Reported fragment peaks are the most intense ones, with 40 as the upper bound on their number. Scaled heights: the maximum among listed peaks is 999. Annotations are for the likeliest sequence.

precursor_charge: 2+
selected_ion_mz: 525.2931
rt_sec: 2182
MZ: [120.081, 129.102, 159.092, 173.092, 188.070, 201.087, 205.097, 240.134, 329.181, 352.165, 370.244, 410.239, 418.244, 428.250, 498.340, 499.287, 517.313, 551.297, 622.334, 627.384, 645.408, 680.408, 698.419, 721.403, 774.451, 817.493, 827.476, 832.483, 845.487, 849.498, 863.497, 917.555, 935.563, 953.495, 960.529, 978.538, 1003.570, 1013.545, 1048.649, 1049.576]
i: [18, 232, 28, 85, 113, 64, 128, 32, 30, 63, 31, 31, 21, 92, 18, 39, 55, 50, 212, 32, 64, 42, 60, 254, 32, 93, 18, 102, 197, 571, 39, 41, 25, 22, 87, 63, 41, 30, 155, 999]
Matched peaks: immonium F at 120.08 | immonium W at 159.09 | a(2) at 173.09 | b(2) at 201.09 | y(1) at 205.10 | b(3) at 329.18 | y(2) at 352.17 | int VAKA at 370.24 | b(4)-H2O at 410.24 | int AKAF at 418.24 | b(4) at 428.25 | b(5) at 499.29 | y(4) at 551.30 | y(5) at 622.33 | b(6) at 627.38 | b(7)-H2O at 680.41 | b(7) at 698.42 | y(6) at 721.40 | a(8) at 817.49 | b(8)-H2O at 827.48 | b(8) at 845.49 | y(7) at 849.50 | y(8)-H2O at 960.53 | y(8) at 978.54 | p at 1049.58
Leading candidate: AEKVAKAFW, secure
Modifications: none; Mass error: +1.0 ppm; Bond coverage: 8 of 8; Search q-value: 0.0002; Protein match: Alpha- and gamma-adaptin-binding protein p34 (AAGAB, Q6PD74); Taxon: Homo sapiens; Precursor neutral mass: 1048.572 Da; Order not fixed by the main ion series: none

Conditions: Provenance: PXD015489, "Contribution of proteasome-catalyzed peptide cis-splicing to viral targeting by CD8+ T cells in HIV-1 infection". Taxonomy: Homo sapiens. Conditions of this sample: strain: C8166; material: T cell line cells; treatment: uninfected; extract: HLA class I-bound peptides (W6/32 immunoprecipitation). No protease was used to prepare these peptides. Acquired on Orbitrap Fusion Lumos.